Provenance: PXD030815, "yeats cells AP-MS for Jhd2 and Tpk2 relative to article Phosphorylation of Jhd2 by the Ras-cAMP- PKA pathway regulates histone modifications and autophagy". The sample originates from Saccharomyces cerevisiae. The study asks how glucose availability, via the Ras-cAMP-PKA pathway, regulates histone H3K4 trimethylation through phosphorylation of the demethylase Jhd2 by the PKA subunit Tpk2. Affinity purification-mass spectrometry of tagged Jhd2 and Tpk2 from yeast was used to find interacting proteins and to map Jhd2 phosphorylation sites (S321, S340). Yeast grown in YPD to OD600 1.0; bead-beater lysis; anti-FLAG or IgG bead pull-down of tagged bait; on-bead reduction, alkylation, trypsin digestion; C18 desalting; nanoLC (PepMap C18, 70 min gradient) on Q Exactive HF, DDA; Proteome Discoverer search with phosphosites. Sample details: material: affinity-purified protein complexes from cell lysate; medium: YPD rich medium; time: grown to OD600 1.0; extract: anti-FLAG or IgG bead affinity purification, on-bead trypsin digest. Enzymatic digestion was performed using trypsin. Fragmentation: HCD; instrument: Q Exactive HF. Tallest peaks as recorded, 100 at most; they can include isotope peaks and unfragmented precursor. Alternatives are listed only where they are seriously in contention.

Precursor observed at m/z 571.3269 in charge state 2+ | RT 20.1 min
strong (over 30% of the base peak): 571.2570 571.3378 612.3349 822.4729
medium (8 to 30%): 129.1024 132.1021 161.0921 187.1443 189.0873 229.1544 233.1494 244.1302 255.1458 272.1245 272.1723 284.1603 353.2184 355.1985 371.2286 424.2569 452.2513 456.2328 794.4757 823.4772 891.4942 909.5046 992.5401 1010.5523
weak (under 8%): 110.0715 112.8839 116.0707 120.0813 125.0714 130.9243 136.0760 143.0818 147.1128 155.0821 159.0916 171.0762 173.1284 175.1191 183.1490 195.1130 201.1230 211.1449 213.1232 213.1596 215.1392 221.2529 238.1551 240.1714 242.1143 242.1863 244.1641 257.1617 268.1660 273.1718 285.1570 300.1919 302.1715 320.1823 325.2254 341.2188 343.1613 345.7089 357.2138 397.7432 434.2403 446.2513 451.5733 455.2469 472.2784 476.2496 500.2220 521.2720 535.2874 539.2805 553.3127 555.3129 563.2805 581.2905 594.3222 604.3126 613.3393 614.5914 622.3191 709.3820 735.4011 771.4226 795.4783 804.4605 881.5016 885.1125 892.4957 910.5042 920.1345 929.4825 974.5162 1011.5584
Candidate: KLEPSGPISTI - 99%
Elemental formula: C51H88N12O17
Calculated monoisotopic mass: 1140.6390 Da
Mass error: +0.2 ppm
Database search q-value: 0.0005
Peptide ends: one end was not made by the enzyme
Residues whose order the peaks leave open: K1-L2, P4-S5
Assignments:
132.1021 → y(1)
215.1392 → y(2)-H2O
233.1494 → y(2)
242.1143 → internal PSG
242.1863 → b(2)
268.1660 → internal GPI
302.1715 → y(3)-H2O
320.1823 → y(3)
353.2184 → b(3)-H2O
355.1985 → b(7)^2
371.2286 → b(3)
446.2513 → b(9)-H2O^2
452.2513 → internal PSGPI
539.2805 → internal PSGPIS
555.3129 → b(5)
594.3222 → b(6)-H2O
612.3349 → b(6)
613.3393 → b(6) isotope
709.3820 → b(7)
771.4226 → y(8)
794.4757 → a(8)
795.4783 → a(8) isotope
804.4605 → b(8)-H2O
822.4729 → b(8)
823.4772 → b(8) isotope
891.4942 → b(9)-H2O
892.4957 → b(9)-H2O isotope
909.5046 → b(9)
910.5042 → b(9) isotope
992.5401 → b(10)-H2O
1010.5523 → b(10)
1011.5584 → b(10) isotope